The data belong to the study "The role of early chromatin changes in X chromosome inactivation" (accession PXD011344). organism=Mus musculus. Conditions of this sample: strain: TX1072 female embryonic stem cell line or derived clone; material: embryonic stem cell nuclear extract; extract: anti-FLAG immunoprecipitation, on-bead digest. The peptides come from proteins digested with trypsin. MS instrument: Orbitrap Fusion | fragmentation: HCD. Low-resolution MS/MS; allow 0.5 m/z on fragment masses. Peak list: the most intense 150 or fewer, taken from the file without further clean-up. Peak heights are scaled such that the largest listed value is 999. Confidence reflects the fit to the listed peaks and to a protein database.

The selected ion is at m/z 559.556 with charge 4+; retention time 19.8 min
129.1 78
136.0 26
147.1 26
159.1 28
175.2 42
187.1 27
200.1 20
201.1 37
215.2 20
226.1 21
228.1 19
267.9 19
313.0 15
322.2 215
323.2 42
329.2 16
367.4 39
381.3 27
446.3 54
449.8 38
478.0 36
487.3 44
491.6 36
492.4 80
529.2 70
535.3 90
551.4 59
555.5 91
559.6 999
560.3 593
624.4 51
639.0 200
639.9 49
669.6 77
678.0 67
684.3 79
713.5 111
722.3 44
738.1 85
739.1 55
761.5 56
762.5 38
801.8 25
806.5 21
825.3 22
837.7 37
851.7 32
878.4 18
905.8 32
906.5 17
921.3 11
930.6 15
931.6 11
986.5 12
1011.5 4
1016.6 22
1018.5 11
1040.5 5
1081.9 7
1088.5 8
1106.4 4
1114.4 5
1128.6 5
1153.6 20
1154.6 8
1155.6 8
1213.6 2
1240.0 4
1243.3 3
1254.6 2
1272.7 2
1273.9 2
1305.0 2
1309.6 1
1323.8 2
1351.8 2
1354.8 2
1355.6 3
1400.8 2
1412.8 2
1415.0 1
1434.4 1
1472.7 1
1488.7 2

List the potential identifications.
LRGPSLHHGRPHLGSVPDFR
Chance of being right: 0.99
Runners-up: -

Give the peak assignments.
- 136.0: b2++
- 175.2: y1
- 267.9: y4++
- 313.0: b6++
- 322.2: y2
- 381.3: b7++
- 487.3: b13+++
- 492.4: y13+++
- 535.3: b15+++
- 555.5: precursor-H2O++++
- 624.4: b6
- 639.0: b18+++
- 669.6: y12++
- 738.1: y13++
- 761.5: b7
- 801.8: b15++
- 806.5: y14++
- 851.7: b16++
- 906.5: y16++

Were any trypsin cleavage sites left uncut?
Missed cleavage count: 1; located after R2.

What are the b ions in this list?
b2, b6, b7, b13, b15, b16 and b18.

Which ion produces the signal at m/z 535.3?
mz=535.3; ion=b15+++; description=the first 15 residues (LRGPSLHHGRPHLGS), charge 3+